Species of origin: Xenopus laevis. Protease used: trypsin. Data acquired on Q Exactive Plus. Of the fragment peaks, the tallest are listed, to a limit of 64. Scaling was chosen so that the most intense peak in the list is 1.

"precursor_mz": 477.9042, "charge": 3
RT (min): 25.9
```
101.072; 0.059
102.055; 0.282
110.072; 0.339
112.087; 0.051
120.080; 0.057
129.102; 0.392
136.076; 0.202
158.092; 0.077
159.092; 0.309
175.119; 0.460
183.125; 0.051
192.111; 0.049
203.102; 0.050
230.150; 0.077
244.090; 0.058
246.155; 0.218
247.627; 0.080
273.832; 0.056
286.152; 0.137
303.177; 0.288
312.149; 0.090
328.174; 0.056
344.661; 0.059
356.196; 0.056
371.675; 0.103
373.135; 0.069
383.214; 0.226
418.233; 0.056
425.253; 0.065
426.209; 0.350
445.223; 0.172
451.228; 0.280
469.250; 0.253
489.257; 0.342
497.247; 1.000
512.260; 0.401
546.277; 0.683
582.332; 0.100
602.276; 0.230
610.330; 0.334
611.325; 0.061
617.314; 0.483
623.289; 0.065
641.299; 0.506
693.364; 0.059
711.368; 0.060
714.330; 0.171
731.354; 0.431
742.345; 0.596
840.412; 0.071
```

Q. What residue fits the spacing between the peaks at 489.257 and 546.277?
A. A difference of 57.020 is observed; it matches glycine (G), residue mass 57.021.

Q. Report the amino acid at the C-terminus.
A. R, that is, arginine.

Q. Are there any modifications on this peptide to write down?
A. No, none to report.

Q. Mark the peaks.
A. 175.119 (y(1) +R), 303.177 (y(2) +Q), 489.257 (y(3) +W), 546.277 (y(4) +G), 617.314 (y(5) +A), 731.354 (y(6) +N), 230.150 (b(2) +TK), 602.276 (b(5) +QDE), 158.092 (y(1)-NH3), 286.152 (y(2)-NH3), 714.330 (y(6)-NH3), 373.135 (QDE internal), 101.072 (imm Q), 102.055 (imm E), 112.087 (imm R-NH3), 159.092 (imm W)

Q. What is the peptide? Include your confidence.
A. TKQDEVNAGWQR (confidence 99%)

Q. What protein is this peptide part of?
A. Spectrin alpha chain, non-erythrocytic 1 (sptan1.S, A0A8J1LPQ3), residues 274 to 285 (not unique: other genes encoding it, 1).

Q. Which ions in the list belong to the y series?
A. y1, y2, y3, y4, y5 and y6.

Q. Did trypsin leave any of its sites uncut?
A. The number of missed sites is 1: after K2.